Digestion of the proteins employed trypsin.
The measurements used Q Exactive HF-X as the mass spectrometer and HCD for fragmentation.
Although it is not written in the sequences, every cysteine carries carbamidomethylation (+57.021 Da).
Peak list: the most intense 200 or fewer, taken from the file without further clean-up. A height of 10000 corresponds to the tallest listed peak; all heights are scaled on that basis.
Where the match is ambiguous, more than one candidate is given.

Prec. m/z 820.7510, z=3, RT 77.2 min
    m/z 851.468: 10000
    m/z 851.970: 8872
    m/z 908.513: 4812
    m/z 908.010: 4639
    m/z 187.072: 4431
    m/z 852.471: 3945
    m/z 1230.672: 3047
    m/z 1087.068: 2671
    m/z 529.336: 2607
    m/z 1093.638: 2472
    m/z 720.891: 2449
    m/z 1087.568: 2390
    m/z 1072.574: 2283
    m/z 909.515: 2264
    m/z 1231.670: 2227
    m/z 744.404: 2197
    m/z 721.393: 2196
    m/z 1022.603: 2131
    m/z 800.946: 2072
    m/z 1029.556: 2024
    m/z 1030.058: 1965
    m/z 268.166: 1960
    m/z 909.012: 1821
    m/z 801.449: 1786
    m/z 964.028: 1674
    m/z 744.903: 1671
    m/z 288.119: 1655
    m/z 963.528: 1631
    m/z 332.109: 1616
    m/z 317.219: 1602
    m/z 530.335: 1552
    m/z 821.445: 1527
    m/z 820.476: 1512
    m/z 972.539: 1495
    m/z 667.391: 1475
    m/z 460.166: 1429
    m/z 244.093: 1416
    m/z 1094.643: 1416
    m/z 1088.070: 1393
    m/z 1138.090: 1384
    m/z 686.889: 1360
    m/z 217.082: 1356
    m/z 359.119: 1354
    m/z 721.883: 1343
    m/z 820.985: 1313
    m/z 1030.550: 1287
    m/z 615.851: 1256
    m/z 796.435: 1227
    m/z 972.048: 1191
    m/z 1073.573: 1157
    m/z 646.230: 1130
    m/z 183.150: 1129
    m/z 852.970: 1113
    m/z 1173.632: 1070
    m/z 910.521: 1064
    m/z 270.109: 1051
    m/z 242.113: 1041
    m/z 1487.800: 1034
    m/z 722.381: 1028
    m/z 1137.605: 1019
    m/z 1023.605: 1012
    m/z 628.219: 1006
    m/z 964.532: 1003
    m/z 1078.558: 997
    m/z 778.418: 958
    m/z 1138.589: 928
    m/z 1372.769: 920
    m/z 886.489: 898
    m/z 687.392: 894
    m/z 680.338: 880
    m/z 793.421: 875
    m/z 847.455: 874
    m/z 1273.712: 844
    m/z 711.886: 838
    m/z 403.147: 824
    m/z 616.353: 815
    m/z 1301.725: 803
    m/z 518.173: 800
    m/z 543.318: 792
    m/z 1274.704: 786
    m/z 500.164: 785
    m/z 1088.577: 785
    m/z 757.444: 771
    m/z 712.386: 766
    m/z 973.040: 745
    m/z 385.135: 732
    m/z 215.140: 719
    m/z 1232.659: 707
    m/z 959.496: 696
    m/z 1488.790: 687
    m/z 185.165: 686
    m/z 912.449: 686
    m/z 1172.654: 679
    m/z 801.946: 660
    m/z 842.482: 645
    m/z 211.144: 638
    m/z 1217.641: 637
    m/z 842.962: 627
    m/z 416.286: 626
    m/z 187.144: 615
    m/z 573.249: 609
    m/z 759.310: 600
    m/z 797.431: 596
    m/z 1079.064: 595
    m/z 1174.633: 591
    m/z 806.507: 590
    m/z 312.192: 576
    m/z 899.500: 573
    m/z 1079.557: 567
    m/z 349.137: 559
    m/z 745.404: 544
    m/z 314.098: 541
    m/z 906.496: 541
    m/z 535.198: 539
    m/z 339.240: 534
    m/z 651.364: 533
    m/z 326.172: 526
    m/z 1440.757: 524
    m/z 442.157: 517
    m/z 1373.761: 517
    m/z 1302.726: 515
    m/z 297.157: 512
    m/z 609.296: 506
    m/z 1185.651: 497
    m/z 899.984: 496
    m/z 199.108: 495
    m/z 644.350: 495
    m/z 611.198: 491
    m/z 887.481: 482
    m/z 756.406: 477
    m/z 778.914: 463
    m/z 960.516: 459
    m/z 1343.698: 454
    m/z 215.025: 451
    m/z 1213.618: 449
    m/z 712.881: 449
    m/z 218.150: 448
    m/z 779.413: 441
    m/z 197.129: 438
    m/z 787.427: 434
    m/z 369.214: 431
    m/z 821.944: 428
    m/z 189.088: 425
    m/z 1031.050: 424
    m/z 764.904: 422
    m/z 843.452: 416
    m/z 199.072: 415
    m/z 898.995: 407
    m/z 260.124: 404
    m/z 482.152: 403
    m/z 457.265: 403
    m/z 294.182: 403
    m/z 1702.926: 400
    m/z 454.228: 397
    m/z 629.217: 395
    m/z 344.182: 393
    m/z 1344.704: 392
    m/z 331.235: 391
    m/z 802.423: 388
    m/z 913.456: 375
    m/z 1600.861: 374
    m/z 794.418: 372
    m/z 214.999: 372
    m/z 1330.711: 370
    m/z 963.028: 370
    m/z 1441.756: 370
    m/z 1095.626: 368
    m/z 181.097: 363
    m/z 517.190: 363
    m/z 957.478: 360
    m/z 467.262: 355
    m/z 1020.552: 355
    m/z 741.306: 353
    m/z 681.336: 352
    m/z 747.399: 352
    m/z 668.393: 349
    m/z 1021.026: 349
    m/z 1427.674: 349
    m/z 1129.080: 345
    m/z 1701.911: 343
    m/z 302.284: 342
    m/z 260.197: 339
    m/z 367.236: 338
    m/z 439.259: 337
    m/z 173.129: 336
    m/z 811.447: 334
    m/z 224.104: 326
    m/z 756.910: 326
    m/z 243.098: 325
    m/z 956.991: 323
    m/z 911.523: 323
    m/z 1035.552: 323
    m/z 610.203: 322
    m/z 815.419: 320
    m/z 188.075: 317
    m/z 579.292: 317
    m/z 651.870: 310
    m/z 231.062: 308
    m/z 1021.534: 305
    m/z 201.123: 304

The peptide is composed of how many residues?
23 residues in total.

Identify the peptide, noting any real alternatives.
DATDDQITIDAAHAILEHNVGIK, 99%

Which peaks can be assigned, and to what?
b2 187.072, internal IT-CO 187.144, b2 isotope 188.075, internal TD-CO 189.088, internal IT-H2O 197.129, internal TD-H2O 199.072, internal IT 215.140, internal TD 217.082, internal DD 231.062, internal DQ 244.093, a3 260.124, y2 260.197, b3-H2O 270.109, b3 288.119, internal TDD-H2O 314.098, y3 317.219, internal TDD 332.109, internal DDQ 359.119, b4-H2O 385.135, b4 403.147, y4 416.286, internal TDDQ 460.166, b5-H2O 500.164, b5 518.173, y11++ 615.851, y11++ isotope 616.353, b6-H2O 628.219, b6 646.230, y12++ 651.364, y12++ isotope 651.870, y6 667.391, y6 isotope 668.393, y13++ 686.889, y13++ isotope 687.392, b7-H2O 741.306, y14++ 744.404, y14++ isotope 744.903, y14++ 2nd isotope 745.404, b7 759.310, y7-H2O 778.418, y7 796.435, y7 isotope 797.431, y15++ 800.946, y15++ isotope 801.449, y15++ 2nd isotope 801.946, y16-NH3++ 842.962, y16++ 851.468, y16++ isotope 851.970, y16++ 2nd isotope 852.471, y16++ 3rd isotope 852.970, y17-H2O++ 898.995, y17-NH3++ 899.500, y17++ 908.010, y17++ isotope 908.513, y17++ 2nd isotope 909.012, y17++ 3rd isotope 909.515, y18-H2O++ 963.028, y18-NH3++ 963.528, y18-NH3++ isotope 964.028, y18-NH3++ 2nd isotope 964.532, y18++ 972.048, y19-H2O++ 1020.552, y9 1022.603, y9 isotope 1023.605, y19++ 1029.556, y19++ isotope 1030.058, y19++ 2nd isotope 1030.550, y19++ 3rd isotope 1031.050, y20-NH3++ 1078.558, y20-NH3++ isotope 1079.064, y20-NH3++ 2nd isotope 1079.557, y20++ 1087.068, y20++ isotope 1087.568, y20++ 2nd isotope 1088.070, y20++ 3rd isotope 1088.577, y10 1093.638, y10 isotope 1094.643, y21-NH3++ 1129.080, y21++ 1137.605, y12 1301.725, y12 isotope 1302.726, y13 1372.769, y13 isotope 1373.761, y14 1487.800, y16 1701.911, y16 isotope 1702.926

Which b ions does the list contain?
b2, b3, b4, b5, b6 and b7.

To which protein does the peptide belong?
Isocitrate dehydrogenase [NADP] (Esi_0048_0101, D7G2Q2), residues 92 to 114.